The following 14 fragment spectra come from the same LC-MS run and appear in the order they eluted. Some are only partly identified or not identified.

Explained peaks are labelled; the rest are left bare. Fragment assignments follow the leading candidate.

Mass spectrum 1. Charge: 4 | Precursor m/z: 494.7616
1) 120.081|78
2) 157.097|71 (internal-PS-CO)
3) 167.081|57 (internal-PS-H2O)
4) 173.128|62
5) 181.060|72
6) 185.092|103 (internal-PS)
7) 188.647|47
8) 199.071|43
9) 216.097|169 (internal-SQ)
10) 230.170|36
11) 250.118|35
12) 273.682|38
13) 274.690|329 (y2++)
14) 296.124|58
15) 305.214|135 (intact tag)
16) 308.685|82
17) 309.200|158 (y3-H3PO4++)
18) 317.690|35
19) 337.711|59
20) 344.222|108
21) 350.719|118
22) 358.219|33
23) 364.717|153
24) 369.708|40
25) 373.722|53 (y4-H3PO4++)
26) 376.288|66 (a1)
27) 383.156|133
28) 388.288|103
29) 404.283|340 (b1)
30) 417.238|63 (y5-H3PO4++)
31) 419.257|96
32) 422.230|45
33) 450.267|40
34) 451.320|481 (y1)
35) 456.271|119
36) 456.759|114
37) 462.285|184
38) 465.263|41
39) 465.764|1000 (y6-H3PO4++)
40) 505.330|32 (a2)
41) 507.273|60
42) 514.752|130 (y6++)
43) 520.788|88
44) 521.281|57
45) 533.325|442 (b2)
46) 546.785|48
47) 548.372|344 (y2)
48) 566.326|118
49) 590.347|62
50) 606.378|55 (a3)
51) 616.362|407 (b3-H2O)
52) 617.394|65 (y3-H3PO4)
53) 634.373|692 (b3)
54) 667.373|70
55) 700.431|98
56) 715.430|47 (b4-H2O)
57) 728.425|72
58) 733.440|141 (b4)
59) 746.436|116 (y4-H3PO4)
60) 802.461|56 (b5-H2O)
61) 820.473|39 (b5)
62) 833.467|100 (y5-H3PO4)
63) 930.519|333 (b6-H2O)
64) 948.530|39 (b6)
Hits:
#1 [TMTpro]-VETVSQPSES[Phospho]PK[TMTpro] - firm
Mods: a TMTpro tag on the N-terminus, phosphorylation on S10 and a TMTpro tag on K12
Formula: C70[13C]14H141N16[15N]4O31P
Bond coverage: 8 of 11
Species: Homo sapiens

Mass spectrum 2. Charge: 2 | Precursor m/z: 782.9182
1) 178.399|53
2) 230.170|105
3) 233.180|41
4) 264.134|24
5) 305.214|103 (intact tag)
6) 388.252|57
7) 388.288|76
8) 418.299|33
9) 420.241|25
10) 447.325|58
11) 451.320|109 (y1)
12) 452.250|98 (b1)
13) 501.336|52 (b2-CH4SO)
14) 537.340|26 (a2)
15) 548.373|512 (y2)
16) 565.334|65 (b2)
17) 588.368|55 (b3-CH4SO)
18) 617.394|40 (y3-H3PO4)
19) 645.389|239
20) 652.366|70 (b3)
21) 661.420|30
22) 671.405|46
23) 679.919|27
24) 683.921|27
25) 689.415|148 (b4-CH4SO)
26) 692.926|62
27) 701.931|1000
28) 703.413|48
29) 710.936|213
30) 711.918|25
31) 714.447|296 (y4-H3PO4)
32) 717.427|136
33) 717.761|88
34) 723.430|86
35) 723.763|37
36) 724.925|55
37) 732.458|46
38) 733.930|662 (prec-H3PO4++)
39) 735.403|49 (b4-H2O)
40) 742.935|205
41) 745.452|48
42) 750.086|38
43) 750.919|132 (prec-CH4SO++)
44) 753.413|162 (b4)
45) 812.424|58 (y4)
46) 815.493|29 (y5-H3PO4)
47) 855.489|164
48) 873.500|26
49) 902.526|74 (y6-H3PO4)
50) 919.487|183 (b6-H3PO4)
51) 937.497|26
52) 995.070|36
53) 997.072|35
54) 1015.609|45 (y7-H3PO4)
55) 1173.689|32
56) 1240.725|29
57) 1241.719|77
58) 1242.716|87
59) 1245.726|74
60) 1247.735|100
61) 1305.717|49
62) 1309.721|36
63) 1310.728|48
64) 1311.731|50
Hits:
#1 [TMTpro]-M[Oxidation]ISTPS[Phospho]PK[TMTpro] - firm
Mods: a TMTpro tag on the N-terminus, oxidation on M1, phosphorylation on S6 and a TMTpro tag on K8
Formula: C53[13C]14H116N11[15N]4O22PS
Bond coverage: 6 of 7
Species: Homo sapiens

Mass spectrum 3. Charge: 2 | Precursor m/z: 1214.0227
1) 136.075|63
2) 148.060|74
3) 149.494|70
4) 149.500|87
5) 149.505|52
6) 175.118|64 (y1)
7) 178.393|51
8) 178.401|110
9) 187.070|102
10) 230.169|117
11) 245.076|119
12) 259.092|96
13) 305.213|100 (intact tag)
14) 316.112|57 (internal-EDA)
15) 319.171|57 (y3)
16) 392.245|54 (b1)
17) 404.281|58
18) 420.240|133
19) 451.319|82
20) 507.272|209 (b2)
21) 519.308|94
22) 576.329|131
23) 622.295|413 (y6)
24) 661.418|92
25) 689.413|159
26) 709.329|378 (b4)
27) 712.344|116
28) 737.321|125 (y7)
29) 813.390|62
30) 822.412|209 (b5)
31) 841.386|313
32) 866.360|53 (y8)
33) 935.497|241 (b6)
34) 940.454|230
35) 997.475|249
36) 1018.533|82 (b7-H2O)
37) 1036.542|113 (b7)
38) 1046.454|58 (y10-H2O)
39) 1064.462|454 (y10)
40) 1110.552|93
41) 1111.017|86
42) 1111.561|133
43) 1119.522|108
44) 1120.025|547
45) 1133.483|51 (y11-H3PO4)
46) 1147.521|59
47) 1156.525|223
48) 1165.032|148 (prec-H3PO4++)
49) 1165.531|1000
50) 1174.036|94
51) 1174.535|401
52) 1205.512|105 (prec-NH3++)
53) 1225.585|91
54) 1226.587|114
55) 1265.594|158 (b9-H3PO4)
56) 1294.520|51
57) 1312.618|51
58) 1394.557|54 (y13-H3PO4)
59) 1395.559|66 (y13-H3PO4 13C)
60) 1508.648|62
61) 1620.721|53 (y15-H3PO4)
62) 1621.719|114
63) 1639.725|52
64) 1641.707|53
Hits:
#1 [TMTpro]-SDSDLLTC[Carbamidomethyl]S[Phospho]PTEDATMGSR - firm
Mods: a TMTpro tag on the N-terminus, carbamidomethylation on C8 and phosphorylation on S9
Formula: C87[13C]7H157N24[15N]2O42PS2
Bond coverage: 12 of 18
Species: Homo sapiens

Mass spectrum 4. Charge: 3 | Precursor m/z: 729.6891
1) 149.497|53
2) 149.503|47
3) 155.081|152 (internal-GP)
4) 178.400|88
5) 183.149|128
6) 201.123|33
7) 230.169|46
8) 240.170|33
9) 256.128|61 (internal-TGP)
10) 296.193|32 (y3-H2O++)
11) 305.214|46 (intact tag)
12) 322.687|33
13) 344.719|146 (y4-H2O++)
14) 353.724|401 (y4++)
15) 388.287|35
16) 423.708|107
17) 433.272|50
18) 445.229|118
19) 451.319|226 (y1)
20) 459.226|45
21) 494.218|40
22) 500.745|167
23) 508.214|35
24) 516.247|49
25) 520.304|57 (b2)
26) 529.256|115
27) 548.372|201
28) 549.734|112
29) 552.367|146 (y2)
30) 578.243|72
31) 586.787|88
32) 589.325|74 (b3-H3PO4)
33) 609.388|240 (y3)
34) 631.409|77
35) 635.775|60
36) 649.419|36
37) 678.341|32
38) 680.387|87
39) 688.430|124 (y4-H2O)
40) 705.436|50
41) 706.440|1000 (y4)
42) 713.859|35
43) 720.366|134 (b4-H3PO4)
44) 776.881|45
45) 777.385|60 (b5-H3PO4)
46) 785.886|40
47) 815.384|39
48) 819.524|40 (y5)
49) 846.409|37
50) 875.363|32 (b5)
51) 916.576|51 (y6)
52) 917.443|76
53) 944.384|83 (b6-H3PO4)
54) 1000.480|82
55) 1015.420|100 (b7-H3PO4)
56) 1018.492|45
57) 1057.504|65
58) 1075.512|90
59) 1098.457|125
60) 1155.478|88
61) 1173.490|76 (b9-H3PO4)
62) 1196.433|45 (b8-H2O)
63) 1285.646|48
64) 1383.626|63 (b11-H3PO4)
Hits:
#1 [TMTpro]-TNS[Phospho]MGS[Phospho]ATGPLPGTK[TMTpro] - good
Mods: a TMTpro tag on the N-terminus, phosphorylation on S3, phosphorylation on S6 and a TMTpro tag on K15
Formula: C74[13C]14H151N19[15N]4O34P2S
Bond coverage: 8 of 14
Species: Homo sapiens

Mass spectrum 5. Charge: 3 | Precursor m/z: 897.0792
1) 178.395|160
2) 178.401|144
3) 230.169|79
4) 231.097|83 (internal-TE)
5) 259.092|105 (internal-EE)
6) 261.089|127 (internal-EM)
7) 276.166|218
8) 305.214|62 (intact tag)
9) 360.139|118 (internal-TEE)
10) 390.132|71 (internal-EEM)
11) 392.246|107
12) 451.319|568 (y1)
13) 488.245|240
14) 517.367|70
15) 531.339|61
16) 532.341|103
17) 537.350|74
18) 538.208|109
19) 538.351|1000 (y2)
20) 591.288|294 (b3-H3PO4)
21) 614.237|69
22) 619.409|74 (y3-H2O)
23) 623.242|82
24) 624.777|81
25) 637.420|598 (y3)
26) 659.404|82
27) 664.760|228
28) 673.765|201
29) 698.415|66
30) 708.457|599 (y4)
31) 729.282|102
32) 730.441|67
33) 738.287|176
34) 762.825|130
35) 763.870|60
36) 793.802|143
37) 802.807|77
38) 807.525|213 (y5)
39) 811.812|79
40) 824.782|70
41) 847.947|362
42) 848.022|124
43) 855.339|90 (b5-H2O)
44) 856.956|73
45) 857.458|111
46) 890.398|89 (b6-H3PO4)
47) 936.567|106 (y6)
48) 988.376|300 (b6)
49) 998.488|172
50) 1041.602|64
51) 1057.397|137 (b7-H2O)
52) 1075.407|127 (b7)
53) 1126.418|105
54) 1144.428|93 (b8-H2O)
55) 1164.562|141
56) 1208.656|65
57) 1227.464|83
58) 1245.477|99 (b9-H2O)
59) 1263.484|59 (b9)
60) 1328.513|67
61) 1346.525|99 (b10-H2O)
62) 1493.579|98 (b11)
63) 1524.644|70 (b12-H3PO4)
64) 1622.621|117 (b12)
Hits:
#1 [TMTpro]-C[Carbamidomethyl]GS[Phospho]PSDSSTTEEMEVAVSK[TMTpro] - firm
Mods: a TMTpro tag on the N-terminus, carbamidomethylation on C1, phosphorylation on S3 and a TMTpro tag on K19
Formula: C94[13C]14H180N23[15N]4O45PS2
Bond coverage: 11 of 18
Species: Homo sapiens

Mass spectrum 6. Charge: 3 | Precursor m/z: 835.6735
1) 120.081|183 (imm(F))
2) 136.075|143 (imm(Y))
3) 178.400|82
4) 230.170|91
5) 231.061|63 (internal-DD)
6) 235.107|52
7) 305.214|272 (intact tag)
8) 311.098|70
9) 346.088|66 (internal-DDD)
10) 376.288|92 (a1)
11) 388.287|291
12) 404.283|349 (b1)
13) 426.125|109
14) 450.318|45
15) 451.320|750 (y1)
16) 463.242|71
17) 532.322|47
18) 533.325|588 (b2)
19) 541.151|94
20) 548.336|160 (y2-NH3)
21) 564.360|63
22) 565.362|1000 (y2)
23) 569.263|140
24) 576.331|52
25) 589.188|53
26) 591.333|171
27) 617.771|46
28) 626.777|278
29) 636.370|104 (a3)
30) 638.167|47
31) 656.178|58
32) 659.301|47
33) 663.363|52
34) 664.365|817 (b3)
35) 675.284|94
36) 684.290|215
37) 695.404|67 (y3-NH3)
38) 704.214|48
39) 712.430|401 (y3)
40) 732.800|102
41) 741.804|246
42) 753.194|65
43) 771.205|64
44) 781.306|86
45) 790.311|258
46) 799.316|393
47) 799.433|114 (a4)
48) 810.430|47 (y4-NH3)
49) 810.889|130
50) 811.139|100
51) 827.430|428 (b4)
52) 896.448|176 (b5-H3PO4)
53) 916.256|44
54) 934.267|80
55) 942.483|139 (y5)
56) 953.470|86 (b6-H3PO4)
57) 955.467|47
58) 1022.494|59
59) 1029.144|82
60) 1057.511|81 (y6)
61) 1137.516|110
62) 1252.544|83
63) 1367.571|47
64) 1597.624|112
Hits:
#1 [TMTpro]-VEMYS[Phospho]GS[Phospho]DDDDDFNK[TMTpro] - firm
Mods: a TMTpro tag on the N-terminus, phosphorylation on S5, phosphorylation on S7 and a TMTpro tag on K15
Formula: C87[13C]14H153N19[15N]4O44P2S
Bond coverage: 9 of 14
Species: Homo sapiens

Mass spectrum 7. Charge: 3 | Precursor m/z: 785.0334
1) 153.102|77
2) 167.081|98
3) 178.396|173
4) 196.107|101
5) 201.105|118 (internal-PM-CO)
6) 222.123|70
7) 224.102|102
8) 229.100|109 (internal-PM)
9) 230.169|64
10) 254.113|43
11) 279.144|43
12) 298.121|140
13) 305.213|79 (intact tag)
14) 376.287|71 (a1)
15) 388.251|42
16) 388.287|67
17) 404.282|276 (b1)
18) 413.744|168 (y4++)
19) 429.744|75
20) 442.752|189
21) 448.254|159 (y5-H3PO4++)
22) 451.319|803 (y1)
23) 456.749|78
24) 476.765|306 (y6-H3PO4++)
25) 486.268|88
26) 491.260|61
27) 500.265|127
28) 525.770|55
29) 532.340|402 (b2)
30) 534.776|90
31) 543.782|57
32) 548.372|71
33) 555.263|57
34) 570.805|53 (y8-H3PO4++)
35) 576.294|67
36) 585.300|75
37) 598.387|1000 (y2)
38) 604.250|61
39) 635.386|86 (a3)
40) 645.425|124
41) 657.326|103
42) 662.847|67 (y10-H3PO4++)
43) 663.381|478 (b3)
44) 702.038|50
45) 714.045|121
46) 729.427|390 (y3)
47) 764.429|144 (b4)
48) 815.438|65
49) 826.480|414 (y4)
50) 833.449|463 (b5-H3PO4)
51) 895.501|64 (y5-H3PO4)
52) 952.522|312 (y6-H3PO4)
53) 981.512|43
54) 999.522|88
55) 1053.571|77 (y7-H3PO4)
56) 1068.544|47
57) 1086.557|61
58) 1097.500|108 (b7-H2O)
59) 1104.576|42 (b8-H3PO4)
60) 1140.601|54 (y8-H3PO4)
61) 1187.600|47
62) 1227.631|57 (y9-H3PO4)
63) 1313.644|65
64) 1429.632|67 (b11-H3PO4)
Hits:
#1 [TMTpro]-VQMTS[Phospho]PSSTGS[Phospho]PMFK[TMTpro] - firm
Mods: a TMTpro tag on the N-terminus, phosphorylation on S5, phosphorylation on S11 and a TMTpro tag on K15
Formula: C83[13C]14H161N19[15N]4O35P2S2
Bond coverage: 8 of 14
Species: Homo sapiens

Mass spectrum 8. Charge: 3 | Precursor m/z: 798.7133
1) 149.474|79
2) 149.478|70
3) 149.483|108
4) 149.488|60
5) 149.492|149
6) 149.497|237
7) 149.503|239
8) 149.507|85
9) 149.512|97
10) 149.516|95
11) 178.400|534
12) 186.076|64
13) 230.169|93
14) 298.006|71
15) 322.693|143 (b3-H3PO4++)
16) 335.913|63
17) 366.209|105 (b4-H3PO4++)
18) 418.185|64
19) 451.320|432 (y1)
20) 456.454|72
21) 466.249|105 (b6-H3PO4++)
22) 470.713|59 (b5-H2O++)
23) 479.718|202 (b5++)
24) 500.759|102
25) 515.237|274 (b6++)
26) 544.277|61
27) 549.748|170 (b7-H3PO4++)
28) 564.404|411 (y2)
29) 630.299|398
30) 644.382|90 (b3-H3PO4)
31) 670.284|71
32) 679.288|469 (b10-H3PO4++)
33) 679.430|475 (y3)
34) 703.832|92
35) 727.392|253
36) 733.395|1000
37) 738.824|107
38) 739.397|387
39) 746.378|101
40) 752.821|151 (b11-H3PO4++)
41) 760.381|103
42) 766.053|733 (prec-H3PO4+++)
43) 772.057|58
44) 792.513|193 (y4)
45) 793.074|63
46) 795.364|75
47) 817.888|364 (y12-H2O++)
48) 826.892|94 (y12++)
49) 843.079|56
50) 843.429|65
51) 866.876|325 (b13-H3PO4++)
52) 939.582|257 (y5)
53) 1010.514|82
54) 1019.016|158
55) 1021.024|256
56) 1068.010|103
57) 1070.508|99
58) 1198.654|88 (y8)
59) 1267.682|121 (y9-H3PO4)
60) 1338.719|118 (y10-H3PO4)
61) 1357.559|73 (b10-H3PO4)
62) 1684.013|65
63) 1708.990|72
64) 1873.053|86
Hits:
#1 [TMTpro]-RNS[Phospho]SEAS[Phospho]SGDFLDLK[TMTpro] - firm
Mods: a TMTpro tag on the N-terminus, phosphorylation on S3, phosphorylation on S7 and a TMTpro tag on K15
Formula: C83[13C]14H160N22[15N]4O39P2
Bond coverage: 9 of 14
Species: Homo sapiens

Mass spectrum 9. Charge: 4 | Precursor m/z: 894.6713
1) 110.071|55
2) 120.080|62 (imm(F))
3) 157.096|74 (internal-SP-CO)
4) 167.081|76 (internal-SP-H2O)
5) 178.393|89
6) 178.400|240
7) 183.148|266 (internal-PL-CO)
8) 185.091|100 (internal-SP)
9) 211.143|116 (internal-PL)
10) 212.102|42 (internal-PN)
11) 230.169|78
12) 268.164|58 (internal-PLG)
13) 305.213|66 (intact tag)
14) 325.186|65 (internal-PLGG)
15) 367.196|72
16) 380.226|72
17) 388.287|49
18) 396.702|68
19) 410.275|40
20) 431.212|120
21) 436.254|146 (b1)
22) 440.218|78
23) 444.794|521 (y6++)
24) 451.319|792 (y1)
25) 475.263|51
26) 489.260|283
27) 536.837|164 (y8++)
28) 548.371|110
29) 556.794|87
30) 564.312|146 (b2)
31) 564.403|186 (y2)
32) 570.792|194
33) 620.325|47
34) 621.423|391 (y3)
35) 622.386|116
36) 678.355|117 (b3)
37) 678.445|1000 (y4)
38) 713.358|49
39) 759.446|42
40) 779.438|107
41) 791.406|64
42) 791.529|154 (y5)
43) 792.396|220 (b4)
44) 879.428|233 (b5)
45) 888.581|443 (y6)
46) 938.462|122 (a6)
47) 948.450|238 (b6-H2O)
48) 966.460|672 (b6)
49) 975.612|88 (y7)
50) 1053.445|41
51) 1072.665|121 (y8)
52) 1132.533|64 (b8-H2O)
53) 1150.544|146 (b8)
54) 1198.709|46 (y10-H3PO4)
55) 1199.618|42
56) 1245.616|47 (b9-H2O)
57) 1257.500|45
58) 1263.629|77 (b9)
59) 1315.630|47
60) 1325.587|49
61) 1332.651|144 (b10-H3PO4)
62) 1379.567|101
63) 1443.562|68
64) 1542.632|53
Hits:
#1 [TMTpro]-MQNNSSPSIS[Phospho]PNTSFTSDGS[Phospho]PSPLGGIK[TMTpro] - tentative
#2 [TMTpro]-MQNNSSPSISPNTSFTS[Phospho]DGS[Phospho]PSPLGGIK[TMTpro] - speculative
#3 [TMTpro]-MQNNSSPSISPNTS[Phospho]FTSDGS[Phospho]PSPLGGIK[TMTpro] - speculative
#4 [TMTpro]-MQNNSSPSISPNTSFT[Phospho]SDGS[Phospho]PSPLGGIK[TMTpro] - speculative

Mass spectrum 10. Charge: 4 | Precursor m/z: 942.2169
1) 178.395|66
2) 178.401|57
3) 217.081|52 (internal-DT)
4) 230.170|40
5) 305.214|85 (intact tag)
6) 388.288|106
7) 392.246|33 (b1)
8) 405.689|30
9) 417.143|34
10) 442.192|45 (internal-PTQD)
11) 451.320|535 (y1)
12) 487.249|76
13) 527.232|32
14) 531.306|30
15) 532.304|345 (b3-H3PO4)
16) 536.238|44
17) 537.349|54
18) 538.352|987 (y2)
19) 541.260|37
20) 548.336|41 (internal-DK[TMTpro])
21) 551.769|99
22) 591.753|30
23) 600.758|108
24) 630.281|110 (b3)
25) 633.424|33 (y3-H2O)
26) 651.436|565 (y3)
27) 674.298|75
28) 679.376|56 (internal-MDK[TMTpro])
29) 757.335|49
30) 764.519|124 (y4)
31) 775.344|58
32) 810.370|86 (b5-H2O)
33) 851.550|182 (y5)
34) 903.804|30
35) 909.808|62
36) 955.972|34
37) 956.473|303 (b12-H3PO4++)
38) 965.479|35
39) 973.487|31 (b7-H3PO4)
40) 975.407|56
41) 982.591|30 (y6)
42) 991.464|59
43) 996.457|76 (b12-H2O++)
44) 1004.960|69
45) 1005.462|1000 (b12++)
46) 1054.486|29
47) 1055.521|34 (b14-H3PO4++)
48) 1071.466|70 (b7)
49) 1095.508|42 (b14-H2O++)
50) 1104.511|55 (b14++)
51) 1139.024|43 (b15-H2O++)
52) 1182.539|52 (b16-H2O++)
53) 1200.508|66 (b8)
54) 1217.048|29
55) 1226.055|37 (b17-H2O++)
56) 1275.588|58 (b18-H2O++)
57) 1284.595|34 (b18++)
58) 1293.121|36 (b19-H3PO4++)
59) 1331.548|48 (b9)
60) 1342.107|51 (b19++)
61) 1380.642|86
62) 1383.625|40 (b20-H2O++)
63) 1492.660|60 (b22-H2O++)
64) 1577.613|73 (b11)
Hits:
#1 [TMTpro]-SGT[Phospho]PTQDEMMDK[TMTpro]PTSSSVDTMSLLSK[TMTpro] - good
Mods: a TMTpro tag on the N-terminus, phosphorylation on T3, a TMTpro tag on K12 and a TMTpro tag on K26
Formula: C136[13C]21H265N32[15N]6O58PS3
Bond coverage: 16 of 25
Species: Homo sapiens

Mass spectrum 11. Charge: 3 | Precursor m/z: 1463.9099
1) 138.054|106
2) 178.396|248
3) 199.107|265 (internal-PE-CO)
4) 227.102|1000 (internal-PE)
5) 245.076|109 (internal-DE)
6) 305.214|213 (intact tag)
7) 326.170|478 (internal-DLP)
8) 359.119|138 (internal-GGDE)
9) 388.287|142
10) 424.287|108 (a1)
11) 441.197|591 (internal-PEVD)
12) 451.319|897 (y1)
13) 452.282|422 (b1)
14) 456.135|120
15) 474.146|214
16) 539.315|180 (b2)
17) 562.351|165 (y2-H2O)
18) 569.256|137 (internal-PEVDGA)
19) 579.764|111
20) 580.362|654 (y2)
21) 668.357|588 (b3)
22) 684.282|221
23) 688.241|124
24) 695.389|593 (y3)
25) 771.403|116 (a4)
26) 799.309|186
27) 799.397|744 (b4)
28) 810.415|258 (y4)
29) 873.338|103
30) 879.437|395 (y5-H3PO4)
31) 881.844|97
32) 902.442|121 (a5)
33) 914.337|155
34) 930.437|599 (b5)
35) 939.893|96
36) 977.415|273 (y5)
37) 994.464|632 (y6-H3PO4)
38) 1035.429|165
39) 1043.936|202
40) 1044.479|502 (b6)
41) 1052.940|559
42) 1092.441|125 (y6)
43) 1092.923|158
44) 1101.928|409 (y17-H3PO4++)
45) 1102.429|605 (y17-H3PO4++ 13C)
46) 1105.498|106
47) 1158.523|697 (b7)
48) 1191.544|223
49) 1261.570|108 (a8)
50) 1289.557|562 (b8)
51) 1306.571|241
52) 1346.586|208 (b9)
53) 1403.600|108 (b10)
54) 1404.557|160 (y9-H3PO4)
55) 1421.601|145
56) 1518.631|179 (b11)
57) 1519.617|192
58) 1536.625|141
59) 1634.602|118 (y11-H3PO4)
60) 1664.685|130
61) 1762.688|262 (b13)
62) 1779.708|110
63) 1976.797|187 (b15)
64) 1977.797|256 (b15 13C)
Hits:
#1 [TMTpro]-FSEMMNNMGGDEDVDLPEVDGADDDS[Phospho]QDS[Phospho]DDEK[TMTpro] - firm
Mods: a TMTpro tag on the N-terminus, phosphorylation on S26, phosphorylation on S29 and a TMTpro tag on K33
Formula: C158[13C]14H265N39[15N]4O80P2S3
Bond coverage: 19 of 32
Species: Homo sapiens

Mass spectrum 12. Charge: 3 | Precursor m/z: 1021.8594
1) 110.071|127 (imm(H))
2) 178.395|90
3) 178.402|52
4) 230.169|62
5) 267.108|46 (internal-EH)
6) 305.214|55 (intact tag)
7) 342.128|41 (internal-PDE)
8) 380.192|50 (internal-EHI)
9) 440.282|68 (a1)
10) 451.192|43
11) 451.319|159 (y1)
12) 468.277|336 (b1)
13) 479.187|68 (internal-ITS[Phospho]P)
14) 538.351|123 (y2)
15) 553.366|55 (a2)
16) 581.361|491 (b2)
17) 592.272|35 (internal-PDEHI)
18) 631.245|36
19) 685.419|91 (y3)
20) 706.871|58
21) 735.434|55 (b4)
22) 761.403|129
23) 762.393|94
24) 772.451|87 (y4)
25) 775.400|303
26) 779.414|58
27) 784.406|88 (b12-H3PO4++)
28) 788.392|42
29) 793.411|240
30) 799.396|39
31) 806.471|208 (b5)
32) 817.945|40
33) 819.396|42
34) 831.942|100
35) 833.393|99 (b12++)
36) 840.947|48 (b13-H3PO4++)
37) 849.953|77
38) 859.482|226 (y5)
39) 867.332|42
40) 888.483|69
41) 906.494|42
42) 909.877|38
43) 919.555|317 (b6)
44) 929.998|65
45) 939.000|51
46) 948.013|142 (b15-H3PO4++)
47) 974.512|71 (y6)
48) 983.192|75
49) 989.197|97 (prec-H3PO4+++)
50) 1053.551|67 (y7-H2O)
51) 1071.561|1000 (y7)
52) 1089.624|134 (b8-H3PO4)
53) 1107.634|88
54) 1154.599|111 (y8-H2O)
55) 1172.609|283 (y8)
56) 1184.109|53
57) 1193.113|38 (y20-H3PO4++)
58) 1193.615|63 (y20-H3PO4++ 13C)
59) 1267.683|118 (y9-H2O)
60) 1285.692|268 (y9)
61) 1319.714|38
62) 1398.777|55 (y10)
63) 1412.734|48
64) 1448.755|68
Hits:
#1 [TMTpro]-YLPGAITS[Phospho]PDEHILTPDSSFSK[TMTpro] - tentative
#2 [TMTpro]-YLPGAITSPDEHILT[Phospho]PDSSFSK[TMTpro] - speculative
#3 [TMTpro]-YLPGAIT[Phospho]SPDEHILTPDSSFSK[TMTpro] - speculative
Species: Homo sapiens

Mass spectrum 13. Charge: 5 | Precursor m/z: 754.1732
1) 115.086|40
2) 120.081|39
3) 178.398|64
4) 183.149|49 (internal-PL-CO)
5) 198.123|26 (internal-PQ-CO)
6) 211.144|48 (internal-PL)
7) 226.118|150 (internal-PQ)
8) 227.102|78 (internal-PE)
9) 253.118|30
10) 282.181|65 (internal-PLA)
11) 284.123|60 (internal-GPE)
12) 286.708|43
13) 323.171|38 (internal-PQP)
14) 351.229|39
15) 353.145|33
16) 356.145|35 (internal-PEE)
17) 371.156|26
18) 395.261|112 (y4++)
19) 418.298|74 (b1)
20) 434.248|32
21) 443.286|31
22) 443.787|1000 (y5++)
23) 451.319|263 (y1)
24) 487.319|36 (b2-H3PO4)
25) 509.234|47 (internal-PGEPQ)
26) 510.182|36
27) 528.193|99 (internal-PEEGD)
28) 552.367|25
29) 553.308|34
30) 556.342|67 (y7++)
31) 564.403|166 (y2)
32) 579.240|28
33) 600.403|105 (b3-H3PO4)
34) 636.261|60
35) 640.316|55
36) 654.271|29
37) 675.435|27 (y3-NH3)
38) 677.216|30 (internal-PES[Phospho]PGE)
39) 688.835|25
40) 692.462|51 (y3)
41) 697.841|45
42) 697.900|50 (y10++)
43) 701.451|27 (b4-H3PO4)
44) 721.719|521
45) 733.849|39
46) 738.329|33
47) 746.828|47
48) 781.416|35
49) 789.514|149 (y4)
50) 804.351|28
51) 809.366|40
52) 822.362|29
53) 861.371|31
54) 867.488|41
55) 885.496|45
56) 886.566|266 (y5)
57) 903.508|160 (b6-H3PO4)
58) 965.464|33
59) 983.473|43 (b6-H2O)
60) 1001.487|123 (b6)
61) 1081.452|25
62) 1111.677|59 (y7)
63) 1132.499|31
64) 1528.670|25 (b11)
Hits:
#1 [TMTpro]-LS[Phospho]LTSDPEEGDPLALGPES[Phospho]PGEPQPPQLK[TMTpro] - firm
Mods: a TMTpro tag on the N-terminus, phosphorylation on S2, phosphorylation on S19 and a TMTpro tag on K29
Formula: C147[13C]14H260N34[15N]4O60P2
Bond coverage: 10 of 28
Species: Homo sapiens

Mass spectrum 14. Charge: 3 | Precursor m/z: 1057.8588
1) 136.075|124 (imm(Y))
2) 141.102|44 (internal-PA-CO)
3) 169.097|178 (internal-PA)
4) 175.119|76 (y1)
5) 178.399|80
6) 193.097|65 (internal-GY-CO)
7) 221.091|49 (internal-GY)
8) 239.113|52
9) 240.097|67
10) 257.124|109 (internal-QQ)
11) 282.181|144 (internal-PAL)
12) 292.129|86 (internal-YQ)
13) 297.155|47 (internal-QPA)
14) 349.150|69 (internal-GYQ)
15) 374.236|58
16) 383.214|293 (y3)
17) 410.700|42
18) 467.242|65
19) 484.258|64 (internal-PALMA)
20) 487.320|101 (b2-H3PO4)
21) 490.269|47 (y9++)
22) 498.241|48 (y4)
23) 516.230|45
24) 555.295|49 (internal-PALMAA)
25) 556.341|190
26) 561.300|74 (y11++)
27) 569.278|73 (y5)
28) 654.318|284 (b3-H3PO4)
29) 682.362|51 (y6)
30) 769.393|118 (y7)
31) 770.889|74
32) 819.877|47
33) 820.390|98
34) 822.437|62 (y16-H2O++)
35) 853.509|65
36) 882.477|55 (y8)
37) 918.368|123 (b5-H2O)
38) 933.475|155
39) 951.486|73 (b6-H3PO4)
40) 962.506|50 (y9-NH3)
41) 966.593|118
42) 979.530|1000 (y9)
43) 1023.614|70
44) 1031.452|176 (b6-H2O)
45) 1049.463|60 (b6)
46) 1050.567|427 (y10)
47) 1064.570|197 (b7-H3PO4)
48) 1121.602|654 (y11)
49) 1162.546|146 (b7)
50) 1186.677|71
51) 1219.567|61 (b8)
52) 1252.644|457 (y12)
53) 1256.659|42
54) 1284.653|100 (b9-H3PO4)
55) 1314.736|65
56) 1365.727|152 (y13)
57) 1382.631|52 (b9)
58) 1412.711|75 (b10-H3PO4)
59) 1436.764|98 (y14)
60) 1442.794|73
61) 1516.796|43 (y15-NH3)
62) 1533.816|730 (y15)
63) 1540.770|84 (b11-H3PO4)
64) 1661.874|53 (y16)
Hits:
#1 [TMTpro]-S[Phospho]LS[Phospho]PSLLGYQQPALMAAPLSLADAHR - firm
Mods: a TMTpro tag on the N-terminus, phosphorylation on S1 and phosphorylation on S3
Formula: C128[13C]7H222N34[15N]2O45P2S
Bond coverage: 19 of 25
Species: Homo sapiens

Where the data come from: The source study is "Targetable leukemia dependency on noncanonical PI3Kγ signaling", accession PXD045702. The sample was sourced from Homo sapiens. Recorded for this sample: extract: phosphopeptide enrichment (Fe-NTA). Digestion: trypsin. Instrument = Orbitrap Fusion Lumos; fragmentation = HCD.